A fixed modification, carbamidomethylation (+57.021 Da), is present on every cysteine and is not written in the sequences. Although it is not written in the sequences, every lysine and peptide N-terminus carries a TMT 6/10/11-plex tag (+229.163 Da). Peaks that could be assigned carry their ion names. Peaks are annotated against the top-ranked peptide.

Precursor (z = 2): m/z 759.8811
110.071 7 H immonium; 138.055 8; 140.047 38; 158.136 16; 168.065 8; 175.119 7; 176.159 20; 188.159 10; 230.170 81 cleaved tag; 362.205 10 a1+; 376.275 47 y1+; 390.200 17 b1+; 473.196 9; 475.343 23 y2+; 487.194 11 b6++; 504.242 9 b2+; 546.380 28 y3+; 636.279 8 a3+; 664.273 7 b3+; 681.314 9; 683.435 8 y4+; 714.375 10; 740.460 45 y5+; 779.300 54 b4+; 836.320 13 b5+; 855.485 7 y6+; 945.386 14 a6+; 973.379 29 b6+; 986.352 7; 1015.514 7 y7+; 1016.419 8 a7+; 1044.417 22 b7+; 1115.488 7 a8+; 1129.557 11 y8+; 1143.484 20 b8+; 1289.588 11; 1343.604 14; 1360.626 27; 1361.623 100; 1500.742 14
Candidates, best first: {"CNCN[+0.9840]GHAVK": "99%"}
PTMs: deamidation on N4
Formula: C56[13C]8H105N17[15N]2O19S2
Monoisotopic mass: 1517.7485 Da
Precursor error: -0.5 ppm
Explained intensity: 62%
Bond coverage: 8 of 8
Protein match: Laminin subunit beta-1 (NEMVEDRAFT_v1g187372, A7S9X8)
Protein positions: 320-328
Taxon: Nematostella vectensis
Observed mass: 1517.748 Da
Order not shown by the fragments: none

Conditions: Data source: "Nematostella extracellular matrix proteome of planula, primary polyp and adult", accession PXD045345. The sample was obtained from Nematostella vectensis. Sample conditions: material: decellularized mesoglea (extracellular matrix). Digestion protease: trypsin. Instrument used: Q Exactive.